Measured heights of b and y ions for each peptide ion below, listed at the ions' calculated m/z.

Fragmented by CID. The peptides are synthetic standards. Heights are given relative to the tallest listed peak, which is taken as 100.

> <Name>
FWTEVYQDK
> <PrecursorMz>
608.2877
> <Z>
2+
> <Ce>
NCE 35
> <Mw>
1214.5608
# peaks
262.140 = 3 = y2
277.134 = 1 = y4(2+)
326.669 = 1 = y5(2+)
334.155 = 36 = b2
390.198 = 5 = y3
391.190 = 1 = y6(2+)
435.203 = 7 = b3
441.714 = 1 = y7(2+)
534.753 = 4 = y8(2+)
553.262 = 20 = y4
564.245 = 4 = b4
652.330 = 10 = y5
663.314 = 8 = b5
781.373 = 14 = y6
826.377 = 3 = b6
882.420 = 100 = y7
954.436 = 3 = b7
1068.500 = 3 = y8
1069.463 = 3 = b8
$$$$

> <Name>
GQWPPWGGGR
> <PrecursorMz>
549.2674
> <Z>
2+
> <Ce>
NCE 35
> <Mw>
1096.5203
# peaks
175.119 = 2 = y1
186.087 = 8 = b2
232.140 = 1 = y2
266.635 = 1 = y5(2+)
289.162 = 2 = y3
315.161 = 3 = y6(2+)
346.183 = 5 = y4
363.688 = 27 = y7(2+)
372.167 = 35 = b3
456.727 = 60 = y8(2+)
469.219 = 5 = b4
532.263 = 11 = y5
566.272 = 1 = b5
629.315 = 8 = y6
726.368 = 100 = y7
752.352 = 4 = b6
809.373 = 1 = b7
866.394 = 1 = b8
912.448 = 16 = y8
923.416 = 3 = b9
1040.506 = 1 = y9
$$$$

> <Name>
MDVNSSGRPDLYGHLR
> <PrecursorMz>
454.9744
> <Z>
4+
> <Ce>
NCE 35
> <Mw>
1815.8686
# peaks
142.425 = 1 = y3(3+)
175.119 = 2 = y1
213.135 = 2 = y3(2+)
241.645 = 1 = y4(2+)
247.075 = 12 = b2
253.482 = 1 = y6(3+)
288.203 = 2 = y2
291.824 = 1 = y7(3+)
323.177 = 3 = y5(2+)
324.175 = 1 = y8(3+)
346.143 = 4 = b3
376.209 = 1 = y9(3+)
379.719 = 10 = y6(2+)
395.216 = 2 = y10(3+)
424.190 = 12 = b8(2+)
424.227 = 12 = y11(3+)
425.262 = 3 = y3
437.233 = 12 = y7(2+)
460.186 = 1 = b4
472.716 = 1 = b9(2+)
482.283 = 7 = y4
485.759 = 19 = y8(2+)
491.252 = 25 = y13(3+)
510.565 = 3 = b14(3+)
524.274 = 72 = y14(3+)
530.230 = 4 = b10(2+)
547.218 = 5 = b5
548.260 = 4 = b15(3+)
562.617 = 100 = y15(3+)
586.772 = 5 = b11(2+)
592.320 = 10 = y10(2+)
634.250 = 3 = b6
635.836 = 14 = y11(2+)
645.347 = 3 = y5
679.352 = 31 = y12(2+)
691.272 = 1 = b7
736.374 = 41 = y13(2+)
758.431 = 1 = y6
765.344 = 1 = b14(2+)
821.886 = 1 = b15(2+)
843.421 = 1 = y15(2+)
847.373 = 1 = b8
873.458 = 1 = y7
970.510 = 1 = y8
1059.452 = 1 = b10
1183.633 = 1 = y10
$$$$